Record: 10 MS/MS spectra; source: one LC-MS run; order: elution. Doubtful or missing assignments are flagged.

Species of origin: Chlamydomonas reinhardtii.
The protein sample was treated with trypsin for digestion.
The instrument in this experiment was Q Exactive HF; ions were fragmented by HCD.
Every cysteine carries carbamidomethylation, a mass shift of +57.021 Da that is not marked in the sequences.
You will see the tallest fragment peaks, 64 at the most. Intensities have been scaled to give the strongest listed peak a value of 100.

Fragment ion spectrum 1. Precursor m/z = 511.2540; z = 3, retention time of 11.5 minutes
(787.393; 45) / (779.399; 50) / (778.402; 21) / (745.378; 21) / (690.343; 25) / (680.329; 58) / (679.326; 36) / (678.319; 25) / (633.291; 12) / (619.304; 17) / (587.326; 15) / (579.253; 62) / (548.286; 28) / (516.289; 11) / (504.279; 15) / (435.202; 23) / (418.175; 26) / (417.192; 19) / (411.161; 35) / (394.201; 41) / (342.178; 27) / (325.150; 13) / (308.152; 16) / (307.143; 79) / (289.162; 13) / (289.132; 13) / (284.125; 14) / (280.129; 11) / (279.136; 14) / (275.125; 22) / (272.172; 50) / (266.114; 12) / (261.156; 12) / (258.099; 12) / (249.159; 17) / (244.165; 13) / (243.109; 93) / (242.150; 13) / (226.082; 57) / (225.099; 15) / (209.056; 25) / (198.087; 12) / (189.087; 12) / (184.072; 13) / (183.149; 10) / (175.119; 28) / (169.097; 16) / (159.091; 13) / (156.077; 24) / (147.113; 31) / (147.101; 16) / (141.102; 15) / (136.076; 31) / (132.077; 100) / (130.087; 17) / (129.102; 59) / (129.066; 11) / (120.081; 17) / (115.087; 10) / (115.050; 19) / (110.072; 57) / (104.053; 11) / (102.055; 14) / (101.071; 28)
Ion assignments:
m/z 175.119: y_1 +R
m/z 289.162: y_3 +GG
m/z 516.289: y_5 +VQ
m/z 587.326: y_6 +A
m/z 275.125: b_2 +HH
m/z 678.319: b_13++
m/z 101.071: imm(Q)
m/z 102.055: imm(E)
m/z 110.072: imm(H)
Best match: HHPELEEAAVQGGR as its M+2 isotope
Certainty: 60%
Other candidates: another sequence or form 40%

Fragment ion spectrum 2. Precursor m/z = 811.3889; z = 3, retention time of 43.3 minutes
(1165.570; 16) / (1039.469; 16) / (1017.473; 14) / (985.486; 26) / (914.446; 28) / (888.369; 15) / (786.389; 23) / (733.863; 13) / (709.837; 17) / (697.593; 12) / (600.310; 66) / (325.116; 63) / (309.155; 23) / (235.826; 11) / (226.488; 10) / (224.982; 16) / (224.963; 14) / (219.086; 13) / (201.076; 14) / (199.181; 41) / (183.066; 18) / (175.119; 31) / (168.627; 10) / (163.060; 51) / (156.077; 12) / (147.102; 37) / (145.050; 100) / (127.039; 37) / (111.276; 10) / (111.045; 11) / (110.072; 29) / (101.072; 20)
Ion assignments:
m/z 175.119: y_1 +R
m/z 600.310: y_6
m/z 786.389: y_7 +W
m/z 914.446: y_8 +Q
m/z 985.486: y_9 +A
m/z 199.181: a_2
m/z 101.072: imm(Q)
m/z 110.072: imm(H)
Best match: LLQATGHNTNDSGHAQWPAAADR as its M+1 isotope
Certainty: 75%
Other candidates: LLQATGHNTN[Deamidated]DSGHAQWPAAADR 5%; LLQATGHN[Deamidated]TNDSGHAQWPAAADR 5%

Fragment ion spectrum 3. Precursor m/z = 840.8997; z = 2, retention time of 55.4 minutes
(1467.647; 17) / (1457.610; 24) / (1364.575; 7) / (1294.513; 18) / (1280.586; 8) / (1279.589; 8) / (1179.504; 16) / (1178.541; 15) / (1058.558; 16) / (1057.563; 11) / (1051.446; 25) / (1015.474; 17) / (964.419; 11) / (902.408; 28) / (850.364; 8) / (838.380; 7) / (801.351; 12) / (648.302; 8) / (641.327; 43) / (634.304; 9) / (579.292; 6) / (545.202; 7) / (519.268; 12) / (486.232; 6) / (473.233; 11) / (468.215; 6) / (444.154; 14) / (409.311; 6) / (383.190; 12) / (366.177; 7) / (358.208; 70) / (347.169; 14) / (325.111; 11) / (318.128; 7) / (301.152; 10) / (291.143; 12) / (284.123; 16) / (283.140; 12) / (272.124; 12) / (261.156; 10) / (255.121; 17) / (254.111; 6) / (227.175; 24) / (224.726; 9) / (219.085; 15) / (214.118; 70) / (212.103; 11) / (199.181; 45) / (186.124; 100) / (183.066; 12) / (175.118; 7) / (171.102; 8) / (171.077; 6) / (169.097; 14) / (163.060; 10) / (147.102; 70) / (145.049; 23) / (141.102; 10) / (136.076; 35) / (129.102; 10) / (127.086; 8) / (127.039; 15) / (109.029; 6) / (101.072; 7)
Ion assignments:
m/z 261.156: y_2 +NK
m/z 358.208: y_3 +P
m/z 473.233: y_4 +D
m/z 641.327: y_6 +PA
m/z 801.351: y_7 +C
m/z 902.408: y_8 +T
m/z 1015.474: y_9 +I
m/z 1178.541: y_10 +Y
m/z 1279.589: y_11 +T
m/z 214.118: b_2 +NV
m/z 301.152: b_3 +S
m/z 129.102: y_1-H2O
m/z 283.140: b_3-H2O
m/z 284.123: b_3-NH3
m/z 648.302: b_6-H2O
m/z 186.124: a_2
m/z 141.102: internal PA-CO
m/z 169.097: internal PA
m/z 212.103: internal PN
m/z 444.154: internal CPAD
m/z 136.076: imm(Y)
m/z 1280.586: y_11 iso1
Best match: NVSTTYITCPADPNK
Certainty: 99%
Other candidates: none found
Precursor mass error: +1.4 ppm; Matched intensity: 48%; Residues whose order the peaks leave open: N1-V2, P10-A11, N14-K15

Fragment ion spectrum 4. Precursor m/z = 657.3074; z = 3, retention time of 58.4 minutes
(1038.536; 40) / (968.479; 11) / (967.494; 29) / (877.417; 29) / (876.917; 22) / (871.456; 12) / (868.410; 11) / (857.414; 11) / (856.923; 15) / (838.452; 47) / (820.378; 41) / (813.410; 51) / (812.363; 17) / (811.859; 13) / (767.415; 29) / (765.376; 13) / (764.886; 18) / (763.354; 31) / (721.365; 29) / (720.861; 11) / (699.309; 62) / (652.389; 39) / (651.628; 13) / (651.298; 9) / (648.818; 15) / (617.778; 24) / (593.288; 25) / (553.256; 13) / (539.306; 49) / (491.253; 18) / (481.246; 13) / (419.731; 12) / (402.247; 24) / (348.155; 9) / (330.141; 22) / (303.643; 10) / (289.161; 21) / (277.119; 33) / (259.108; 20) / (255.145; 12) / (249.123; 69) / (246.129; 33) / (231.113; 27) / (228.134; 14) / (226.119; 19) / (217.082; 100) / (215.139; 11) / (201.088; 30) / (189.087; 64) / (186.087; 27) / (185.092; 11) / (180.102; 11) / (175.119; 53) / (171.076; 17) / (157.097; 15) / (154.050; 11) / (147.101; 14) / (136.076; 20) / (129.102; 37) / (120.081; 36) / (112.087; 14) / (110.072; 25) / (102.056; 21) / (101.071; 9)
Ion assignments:
m/z 175.119: y_1 +R
m/z 491.253: y_3 +CR
m/z 246.129: y_3++
m/z 303.643: y_4++ +D
m/z 553.256: y_8++
m/z 617.778: y_9++ +E
m/z 699.309: y_10++ +Y
m/z 763.354: y_11++ +K
m/z 820.378: y_12++ +N
m/z 876.917: y_13++ +L
m/z 217.082: b_2 +SE
m/z 811.859: y_12-NH3++
m/z 868.410: y_13-NH3++
m/z 189.087: a_2
m/z 651.298: precursor-NH3+++
m/z 101.071: imm(Q)
m/z 102.056: imm(E)
m/z 112.087: imm(R-NH3)
m/z 136.076: imm(Y)
m/z 651.628: precursor-NH3+++ iso1
m/z 812.363: y_12-NH3++ iso1
m/z 877.417: y_13++ iso1
Best match: SELNKYEEQLEDCRR as its M+1 isotope
Certainty: 99%
Other candidates: none found
Matched intensity: 39%; Residues whose order the peaks leave open: S1-E2, E8-E11, C13-R14

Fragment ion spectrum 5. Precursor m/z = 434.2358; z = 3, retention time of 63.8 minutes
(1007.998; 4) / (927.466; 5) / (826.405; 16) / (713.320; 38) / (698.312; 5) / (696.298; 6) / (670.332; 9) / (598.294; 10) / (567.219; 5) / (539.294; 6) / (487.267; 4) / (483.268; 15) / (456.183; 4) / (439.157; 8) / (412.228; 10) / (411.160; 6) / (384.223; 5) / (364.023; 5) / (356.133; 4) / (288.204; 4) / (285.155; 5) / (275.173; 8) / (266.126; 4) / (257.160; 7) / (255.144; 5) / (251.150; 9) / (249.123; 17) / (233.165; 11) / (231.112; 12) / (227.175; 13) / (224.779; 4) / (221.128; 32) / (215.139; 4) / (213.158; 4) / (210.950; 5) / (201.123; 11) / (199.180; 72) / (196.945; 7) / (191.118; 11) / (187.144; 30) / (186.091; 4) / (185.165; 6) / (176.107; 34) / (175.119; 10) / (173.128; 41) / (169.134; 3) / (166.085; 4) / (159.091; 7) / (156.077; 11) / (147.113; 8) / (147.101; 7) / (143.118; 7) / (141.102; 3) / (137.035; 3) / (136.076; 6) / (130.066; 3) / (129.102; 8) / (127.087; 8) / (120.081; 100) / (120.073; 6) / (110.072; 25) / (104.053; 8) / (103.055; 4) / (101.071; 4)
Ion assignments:
m/z 147.113: y_1 +K
m/z 275.173: y_2 +Q
m/z 412.228: y_3 +H
m/z 483.268: y_4 +A
m/z 598.294: y_5 +D
m/z 713.320: y_6 +N[Deamidated]
m/z 826.405: y_7 +I
m/z 227.175: b_2 +II
m/z 129.102: y_1-H2O
m/z 257.160: y_2-H2O
m/z 696.298: y_6-NH3
m/z 199.180: a_2
m/z 187.144: internal TI-CO
m/z 215.139: internal TI
m/z 221.128: internal FT-CO
m/z 231.112: internal FT-H2O
m/z 249.123: internal FT
m/z 266.126: internal HQ
m/z 439.157: internal N[Deamidated]DAH
m/z 101.071: imm(Q)
m/z 110.072: imm(H)
m/z 120.081: imm(F)
Best match: IIFTIN[Deamidated]DAHQK
Certainty: 99%
Other candidates: none found
Precursor mass error: +2.5 ppm; Matched intensity: 59%; Residues whose order the peaks leave open: F3-T4

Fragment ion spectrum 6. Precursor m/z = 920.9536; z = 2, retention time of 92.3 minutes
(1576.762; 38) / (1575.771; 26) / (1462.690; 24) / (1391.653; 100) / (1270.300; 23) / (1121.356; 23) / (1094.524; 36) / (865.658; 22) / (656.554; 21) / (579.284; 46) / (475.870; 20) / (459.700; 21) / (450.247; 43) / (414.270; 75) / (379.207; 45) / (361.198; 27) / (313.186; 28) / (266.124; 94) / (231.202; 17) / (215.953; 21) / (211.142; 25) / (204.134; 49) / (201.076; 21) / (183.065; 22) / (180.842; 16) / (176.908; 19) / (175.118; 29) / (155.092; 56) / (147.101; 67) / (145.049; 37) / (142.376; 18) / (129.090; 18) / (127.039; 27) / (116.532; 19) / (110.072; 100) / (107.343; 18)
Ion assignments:
m/z 175.118: y_1 +R
m/z 579.284: y_5
m/z 1094.524: y_10
m/z 1391.653: y_13 +PAE
m/z 1462.690: y_14 +A
m/z 1575.771: y_15 +L
m/z 266.124: b_2 +HQ
m/z 379.207: b_3 +L
m/z 450.247: b_4 +A
m/z 361.198: b_3-H2O
m/z 313.186: internal QLA
m/z 110.072: imm(H)
m/z 1576.762: y_15 iso1
Best match: HQLAPAEGPFVDATTMR
Certainty: 90%
Other candidates: none found
Precursor mass error: -0.6 ppm; Matched intensity: 49%; Residues whose order the peaks leave open: H1-Q2, P5-E7, G8-D12, A13-M16

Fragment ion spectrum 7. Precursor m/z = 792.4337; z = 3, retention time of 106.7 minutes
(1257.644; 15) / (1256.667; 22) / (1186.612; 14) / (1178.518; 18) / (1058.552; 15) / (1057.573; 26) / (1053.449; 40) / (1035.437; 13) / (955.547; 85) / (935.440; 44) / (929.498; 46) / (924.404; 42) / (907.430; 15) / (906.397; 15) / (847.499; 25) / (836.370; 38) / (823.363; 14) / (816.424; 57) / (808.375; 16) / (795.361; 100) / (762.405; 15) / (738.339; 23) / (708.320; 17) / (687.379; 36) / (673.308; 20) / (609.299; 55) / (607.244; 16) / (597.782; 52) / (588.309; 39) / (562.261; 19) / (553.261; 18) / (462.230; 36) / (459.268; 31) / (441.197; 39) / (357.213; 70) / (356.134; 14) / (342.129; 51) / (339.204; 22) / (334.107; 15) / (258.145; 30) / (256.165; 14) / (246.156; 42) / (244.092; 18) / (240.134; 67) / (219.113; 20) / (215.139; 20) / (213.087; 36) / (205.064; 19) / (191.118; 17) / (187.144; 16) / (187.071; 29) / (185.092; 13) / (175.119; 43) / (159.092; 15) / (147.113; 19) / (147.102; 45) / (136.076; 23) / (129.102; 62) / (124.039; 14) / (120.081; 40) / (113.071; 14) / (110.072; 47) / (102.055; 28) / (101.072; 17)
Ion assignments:
m/z 175.119: y_1 +R
m/z 459.268: y_4 +GNL
m/z 588.309: y_5 +E
m/z 687.379: y_6 +V
m/z 816.424: y_7 +E
m/z 929.498: y_8 +L
m/z 1057.573: y_9 +Q
m/z 1256.667: y_11 +AQ
m/z 258.145: b_2 +EK
m/z 357.213: b_3 +V
m/z 240.134: b_2-H2O
m/z 339.204: b_3-H2O
m/z 102.055: a_1
m/z 101.072: imm(Q)
m/z 110.072: imm(H)
Best match: EKVPEAHTLIAQQLEVEGNLR as its M+1 isotope
Certainty: 95%
Other candidates: none found
Matched intensity: 30%; Residues whose order the peaks leave open: E1-K2, P4-I10, A11-Q12, G18-L20

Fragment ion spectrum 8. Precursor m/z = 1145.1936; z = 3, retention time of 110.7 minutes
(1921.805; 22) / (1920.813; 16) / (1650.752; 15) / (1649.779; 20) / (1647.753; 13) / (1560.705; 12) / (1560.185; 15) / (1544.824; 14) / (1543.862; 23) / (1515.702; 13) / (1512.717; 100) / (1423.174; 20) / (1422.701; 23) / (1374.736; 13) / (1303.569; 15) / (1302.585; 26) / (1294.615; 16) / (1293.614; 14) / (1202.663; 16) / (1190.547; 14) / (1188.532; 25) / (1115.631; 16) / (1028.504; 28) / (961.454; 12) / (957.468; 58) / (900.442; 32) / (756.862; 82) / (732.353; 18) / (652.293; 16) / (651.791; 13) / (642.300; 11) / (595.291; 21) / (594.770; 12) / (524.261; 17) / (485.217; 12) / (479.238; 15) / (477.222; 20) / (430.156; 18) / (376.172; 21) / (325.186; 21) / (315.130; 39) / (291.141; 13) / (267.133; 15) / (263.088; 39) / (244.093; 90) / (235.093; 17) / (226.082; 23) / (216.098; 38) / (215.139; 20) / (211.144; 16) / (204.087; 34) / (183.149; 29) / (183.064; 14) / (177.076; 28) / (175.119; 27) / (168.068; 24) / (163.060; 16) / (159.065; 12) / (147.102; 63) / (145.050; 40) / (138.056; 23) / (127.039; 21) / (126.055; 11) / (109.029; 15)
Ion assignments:
m/z 175.119: y_1 +R
m/z 524.261: y_3 +YW
m/z 595.291: y_4 +A
m/z 732.353: y_5 +H
m/z 900.442: y_7 +PA
m/z 957.468: y_8 +G
m/z 479.238: y_8++
m/z 1028.504: y_9 +A
m/z 1188.532: y_10 +C
m/z 594.770: y_10++
m/z 1302.585: y_11 +N
m/z 651.791: y_11++
m/z 1512.717: y_13 +PL
m/z 756.862: y_13++
m/z 1293.614: y_23++
m/z 244.093: b_2 +NE
m/z 315.130: b_3 +A
m/z 430.156: b_4 +D
m/z 1920.813: b_18
m/z 1650.752: y_30-H2O++
m/z 226.082: b_2-H2O
m/z 216.098: a_2
m/z 183.149: internal IP-CO
m/z 211.144: internal IP
m/z 325.186: internal PLN
m/z 485.217: internal PLNC
m/z 652.293: y_11++ iso1
m/z 1921.805: b_18 iso1
Best match: NEADCGEASFTRPDGTVIPLNCAGPAHAYWR as its M+1 isotope
Certainty: 90%
Other candidates: none found
Matched intensity: 54%; Residues whose order the peaks leave open: N1-E2, C5-A8, S9-I18, P19-L20, P25-A26, Y29-W30

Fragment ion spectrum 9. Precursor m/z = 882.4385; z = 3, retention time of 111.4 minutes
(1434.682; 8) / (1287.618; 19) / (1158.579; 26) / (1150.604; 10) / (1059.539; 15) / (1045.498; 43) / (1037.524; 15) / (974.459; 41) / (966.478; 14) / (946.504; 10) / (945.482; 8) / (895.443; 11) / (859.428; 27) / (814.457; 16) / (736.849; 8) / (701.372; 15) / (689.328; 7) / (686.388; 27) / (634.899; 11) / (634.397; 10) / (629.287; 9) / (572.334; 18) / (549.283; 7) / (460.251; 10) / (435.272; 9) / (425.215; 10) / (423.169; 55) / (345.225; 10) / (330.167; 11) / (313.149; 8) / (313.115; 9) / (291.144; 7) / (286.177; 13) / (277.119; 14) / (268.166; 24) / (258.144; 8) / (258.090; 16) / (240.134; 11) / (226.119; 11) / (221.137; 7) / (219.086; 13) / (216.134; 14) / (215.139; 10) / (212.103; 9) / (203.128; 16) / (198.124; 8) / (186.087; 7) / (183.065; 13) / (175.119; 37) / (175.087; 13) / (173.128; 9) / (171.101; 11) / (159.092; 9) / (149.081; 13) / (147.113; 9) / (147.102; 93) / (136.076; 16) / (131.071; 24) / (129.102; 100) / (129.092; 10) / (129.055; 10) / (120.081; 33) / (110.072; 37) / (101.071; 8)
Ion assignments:
m/z 175.119: y_1 +R
m/z 435.272: y_3 +FI
m/z 572.334: y_4 +H
m/z 701.372: y_5 +E
m/z 814.457: y_6 +L
m/z 1059.539: y_8 +NM
m/z 216.134: b_2 +SK
m/z 198.124: b_2-H2O
m/z 110.072: imm(H)
m/z 120.081: imm(F)
m/z 136.076: imm(Y)
Best match: SKPN[Deamidated]TVHYAAETGDLNMLEHFIR as its M+1 isotope
Certainty: 50%
Other candidates: SKPNTVHYAAETGDLNMLEHFIR as its M+2 isotope 40%

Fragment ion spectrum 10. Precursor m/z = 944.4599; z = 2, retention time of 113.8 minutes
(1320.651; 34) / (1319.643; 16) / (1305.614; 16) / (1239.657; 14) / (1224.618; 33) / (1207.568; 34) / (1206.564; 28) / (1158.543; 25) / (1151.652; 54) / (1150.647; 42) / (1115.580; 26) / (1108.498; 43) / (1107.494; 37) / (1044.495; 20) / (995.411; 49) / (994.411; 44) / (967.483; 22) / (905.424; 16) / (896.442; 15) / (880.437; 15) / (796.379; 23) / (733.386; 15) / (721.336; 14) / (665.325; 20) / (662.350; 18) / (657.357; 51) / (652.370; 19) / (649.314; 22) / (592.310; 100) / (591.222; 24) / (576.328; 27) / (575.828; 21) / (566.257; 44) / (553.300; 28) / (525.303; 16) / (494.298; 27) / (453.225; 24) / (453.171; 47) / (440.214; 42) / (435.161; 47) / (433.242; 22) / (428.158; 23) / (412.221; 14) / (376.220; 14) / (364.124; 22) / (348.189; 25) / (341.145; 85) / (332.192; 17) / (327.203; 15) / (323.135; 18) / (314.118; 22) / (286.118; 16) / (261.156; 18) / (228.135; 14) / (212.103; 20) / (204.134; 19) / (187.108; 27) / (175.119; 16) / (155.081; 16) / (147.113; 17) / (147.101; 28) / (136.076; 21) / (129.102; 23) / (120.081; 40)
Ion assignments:
m/z 147.113: y_1 +K
m/z 204.134: y_2 +G
m/z 261.156: y_3 +G
m/z 348.189: y_4 +S
m/z 592.310: y_6 +PF
m/z 994.411: y_10
m/z 1107.494: y_11 +L
m/z 1206.564: y_12 +V
m/z 1319.643: y_13 +L
m/z 129.102: y_1-H2O
m/z 187.108: y_2-NH3
m/z 212.103: internal PGG
m/z 341.145: internal PGGE
m/z 440.214: internal PGGEV
m/z 553.300: internal PGGEVL
m/z 120.081: imm(F)
m/z 995.411: y_10 iso1
m/z 1108.498: y_11 iso1
m/z 1207.568: y_12 iso1
m/z 1320.651: y_13 iso1
Best match: GAPGGEVLVLGDDDPFSGGK as its M+1 isotope
Certainty: 90%
Other candidates: none found
Matched intensity: 41%; Residues whose order the peaks leave open: G1-V7, G11-D14, P15-F16